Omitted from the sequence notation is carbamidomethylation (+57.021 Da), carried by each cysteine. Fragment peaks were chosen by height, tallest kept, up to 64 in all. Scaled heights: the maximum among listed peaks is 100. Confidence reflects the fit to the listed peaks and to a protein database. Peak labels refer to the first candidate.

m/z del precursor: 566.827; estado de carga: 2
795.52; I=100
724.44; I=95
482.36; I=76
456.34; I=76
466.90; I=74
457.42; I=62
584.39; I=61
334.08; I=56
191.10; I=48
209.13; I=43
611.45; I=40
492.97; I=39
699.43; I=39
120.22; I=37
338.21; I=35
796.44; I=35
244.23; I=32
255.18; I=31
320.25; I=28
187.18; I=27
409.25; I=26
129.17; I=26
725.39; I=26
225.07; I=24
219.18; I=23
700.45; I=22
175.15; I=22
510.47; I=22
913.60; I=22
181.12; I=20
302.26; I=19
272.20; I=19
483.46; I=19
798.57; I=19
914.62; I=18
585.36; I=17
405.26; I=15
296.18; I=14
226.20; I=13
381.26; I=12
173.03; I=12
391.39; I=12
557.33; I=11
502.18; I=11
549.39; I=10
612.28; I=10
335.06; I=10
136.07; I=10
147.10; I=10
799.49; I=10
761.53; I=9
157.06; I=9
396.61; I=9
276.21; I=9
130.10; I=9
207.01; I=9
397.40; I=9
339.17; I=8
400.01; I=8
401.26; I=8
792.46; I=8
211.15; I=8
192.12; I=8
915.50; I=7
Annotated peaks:
y1 +R: 175.15
y2 +P: 272.20
y4 +PI: 482.36
y5 +E: 611.45
y6 +I: 724.44
y7 +A: 795.52
y8^2+ +H: 466.90
y9^2+ +S: 510.47
b3 +LSH: 338.21
b4 +A: 409.25
y1-H2O: 157.06
y2-NH3: 255.18
b3-H2O: 320.25
a4: 381.26
y4 13C: 483.46
y5 13C: 612.28
y6 13C: 725.39
y7 13C: 796.44
ID: LSHAIEPIPR
Confidence: 0.99
Formula: C51H85N15O14; Calculated monoisotopic mass: 1131.6400 Da; Species: Mycolicibacterium smegmatis; Measured neutral mass: 1131.639 Da

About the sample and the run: The specimen is from Mycolicibacterium smegmatis. Whole-cell proteomics of Mycobacterium smegmatis wild type and a nagA deletion mutant grown in 7H9 medium to mid-exponential phase. The study asks how loss of the GlcNAc-6-P deacetylase NagA changes cell wall related protein abundance. Sample details: material: whole cells; medium: Middlebrook 7H9; time: mid-exponential phase (OD600 0.8); genotype: wild type. Enzyme: trypsin. The peptides were measured on Orbitrap Fusion. Low-resolution MS/MS; allow 0.5 m/z on fragment masses.